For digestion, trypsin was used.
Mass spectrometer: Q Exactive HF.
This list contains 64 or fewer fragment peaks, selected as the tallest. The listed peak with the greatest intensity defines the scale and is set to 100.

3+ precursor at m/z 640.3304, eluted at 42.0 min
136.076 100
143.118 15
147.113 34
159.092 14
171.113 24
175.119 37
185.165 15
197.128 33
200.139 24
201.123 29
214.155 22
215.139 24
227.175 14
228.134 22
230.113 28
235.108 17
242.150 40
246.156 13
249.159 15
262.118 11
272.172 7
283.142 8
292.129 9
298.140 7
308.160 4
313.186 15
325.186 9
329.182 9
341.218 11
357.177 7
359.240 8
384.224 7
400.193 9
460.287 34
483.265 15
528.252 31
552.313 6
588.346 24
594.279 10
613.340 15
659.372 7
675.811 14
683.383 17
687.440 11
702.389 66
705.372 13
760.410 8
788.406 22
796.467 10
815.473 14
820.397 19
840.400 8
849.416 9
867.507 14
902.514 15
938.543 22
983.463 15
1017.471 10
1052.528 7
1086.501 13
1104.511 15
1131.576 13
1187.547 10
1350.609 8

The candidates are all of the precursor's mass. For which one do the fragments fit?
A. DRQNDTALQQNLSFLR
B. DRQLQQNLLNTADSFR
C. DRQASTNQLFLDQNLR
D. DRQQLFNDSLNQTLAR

(D)
How many b and y ions does each candidate match? 3 for A, 4 for B, 3 for C and 13 for D.

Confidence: 99%
Explained peaks: y(1) (175.119); y(2) (246.156); y(3) (359.240); b(3) (400.193); y(4) (460.287); b(4) (528.252); y(5) (588.346); y(6) (702.389); a(6) (760.410); b(6) (788.406); y(7) (815.473); b(8) (1017.471); b(9)-H2O (1086.501); b(9) (1104.511); y(10) (1131.576)